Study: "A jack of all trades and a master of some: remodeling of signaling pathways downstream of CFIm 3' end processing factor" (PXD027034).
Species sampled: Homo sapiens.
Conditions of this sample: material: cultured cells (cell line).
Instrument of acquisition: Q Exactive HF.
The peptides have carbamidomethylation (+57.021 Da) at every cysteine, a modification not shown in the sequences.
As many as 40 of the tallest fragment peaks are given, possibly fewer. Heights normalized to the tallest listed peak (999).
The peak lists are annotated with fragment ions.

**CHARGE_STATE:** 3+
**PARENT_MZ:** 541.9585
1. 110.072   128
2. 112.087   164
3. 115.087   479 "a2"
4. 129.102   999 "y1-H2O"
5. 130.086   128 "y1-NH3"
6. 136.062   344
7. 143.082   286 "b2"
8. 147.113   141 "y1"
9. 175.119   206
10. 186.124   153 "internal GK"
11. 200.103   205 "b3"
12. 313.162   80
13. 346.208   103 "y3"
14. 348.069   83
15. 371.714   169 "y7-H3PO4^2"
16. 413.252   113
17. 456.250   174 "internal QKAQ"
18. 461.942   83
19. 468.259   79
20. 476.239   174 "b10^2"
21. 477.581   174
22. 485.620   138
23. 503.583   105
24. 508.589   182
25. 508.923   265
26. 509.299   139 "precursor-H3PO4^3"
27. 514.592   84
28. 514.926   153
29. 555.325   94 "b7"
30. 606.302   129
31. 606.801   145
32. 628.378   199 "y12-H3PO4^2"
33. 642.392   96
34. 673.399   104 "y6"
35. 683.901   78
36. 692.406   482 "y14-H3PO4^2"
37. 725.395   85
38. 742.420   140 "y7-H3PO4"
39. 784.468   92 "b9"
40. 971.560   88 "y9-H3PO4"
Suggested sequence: AAGAGKVTKS[+79.9663]AQKAQK
Conf.: 98%
Modifications: phosphorylation on S10
Theoretical neutral mass: 1622.8505 Da
Matched intensity: 60%
Backbone bonds with an ion: 7 of 15
Measured neutral mass: 1622.854 Da